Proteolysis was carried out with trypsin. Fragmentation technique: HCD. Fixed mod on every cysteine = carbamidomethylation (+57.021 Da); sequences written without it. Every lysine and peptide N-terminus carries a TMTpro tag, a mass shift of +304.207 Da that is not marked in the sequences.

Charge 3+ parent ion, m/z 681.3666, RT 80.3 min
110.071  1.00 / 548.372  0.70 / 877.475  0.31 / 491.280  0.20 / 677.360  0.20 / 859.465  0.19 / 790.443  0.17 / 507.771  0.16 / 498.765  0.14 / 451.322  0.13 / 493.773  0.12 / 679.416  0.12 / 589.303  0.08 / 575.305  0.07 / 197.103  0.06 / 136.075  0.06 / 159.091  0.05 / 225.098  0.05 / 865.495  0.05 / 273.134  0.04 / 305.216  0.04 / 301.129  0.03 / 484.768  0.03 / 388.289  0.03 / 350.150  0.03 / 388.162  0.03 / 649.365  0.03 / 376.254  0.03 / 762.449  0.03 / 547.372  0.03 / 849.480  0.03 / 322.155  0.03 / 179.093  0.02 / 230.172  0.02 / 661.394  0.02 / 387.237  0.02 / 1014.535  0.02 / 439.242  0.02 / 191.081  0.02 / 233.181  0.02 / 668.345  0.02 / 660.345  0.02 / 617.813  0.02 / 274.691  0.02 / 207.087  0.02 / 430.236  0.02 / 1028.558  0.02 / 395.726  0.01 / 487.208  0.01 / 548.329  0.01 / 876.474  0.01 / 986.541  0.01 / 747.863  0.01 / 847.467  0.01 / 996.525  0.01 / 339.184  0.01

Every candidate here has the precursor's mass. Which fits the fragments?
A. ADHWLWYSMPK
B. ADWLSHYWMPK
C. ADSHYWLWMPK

B.

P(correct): 99%
Fragment ions:
110.071,H immonium
548.372,y2
877.475,b5
491.280,b2
677.360,b3
859.465,b5-H2O
790.443,b4
507.771,b6++
498.765,b6-H2O++
451.322,y1
679.416,y3
589.303,b7++
197.103,SH-CO internal
136.075,Y immonium
159.091,W immonium
225.098,SH internal
865.495,y4
273.134,HY-CO internal
305.216,intact tag
301.129,HY internal
350.150,YW internal
388.162,SHY internal
649.365,a3
376.254,b1
762.449,a4
849.480,a5
322.155,YW-CO internal
1014.535,b6
274.691,y2++
207.087,SH-H2O internal
1028.558,y5
487.208,HYW internal
986.541,a6
747.863,b9++
996.525,b6-H2O